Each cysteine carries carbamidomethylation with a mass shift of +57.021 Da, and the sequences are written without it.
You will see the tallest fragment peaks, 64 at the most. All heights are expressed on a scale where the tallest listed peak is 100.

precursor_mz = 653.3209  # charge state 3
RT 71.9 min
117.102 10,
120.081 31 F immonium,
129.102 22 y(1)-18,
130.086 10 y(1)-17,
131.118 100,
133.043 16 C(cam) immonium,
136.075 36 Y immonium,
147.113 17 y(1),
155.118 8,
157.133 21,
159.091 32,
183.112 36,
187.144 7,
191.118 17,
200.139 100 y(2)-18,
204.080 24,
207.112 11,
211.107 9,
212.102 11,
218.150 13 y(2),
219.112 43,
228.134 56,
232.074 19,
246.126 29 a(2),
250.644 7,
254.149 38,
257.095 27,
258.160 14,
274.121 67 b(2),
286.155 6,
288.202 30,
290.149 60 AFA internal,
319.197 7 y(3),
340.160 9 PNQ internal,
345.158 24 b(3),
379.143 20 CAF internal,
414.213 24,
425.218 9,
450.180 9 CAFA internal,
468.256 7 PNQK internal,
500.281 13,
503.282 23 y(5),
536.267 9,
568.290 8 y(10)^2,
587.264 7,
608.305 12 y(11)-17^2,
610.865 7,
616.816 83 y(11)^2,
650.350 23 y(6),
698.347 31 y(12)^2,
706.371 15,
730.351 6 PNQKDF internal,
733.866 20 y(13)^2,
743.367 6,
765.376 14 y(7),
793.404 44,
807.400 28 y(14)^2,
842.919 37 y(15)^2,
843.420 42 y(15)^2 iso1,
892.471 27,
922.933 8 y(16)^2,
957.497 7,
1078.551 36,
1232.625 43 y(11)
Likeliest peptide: LCAFAYPNQKDFPSTAK 99%
Modified residues: only the fixed ones | Monoisotopic mass: 1956.9404 Da | Explained intensity: 54% | Neutral mass: 1956.941 Da | Order not shown by the fragments: N8-K10, P13-S14

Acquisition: In terms of species, the sample is from Homo sapiens. The sample: method: strong cation exchange fractionation; extract: strong cation exchange peptide fraction; fraction: SCX fraction X. Digestion protease: trypsin. MS/MS fragmentation: HCD.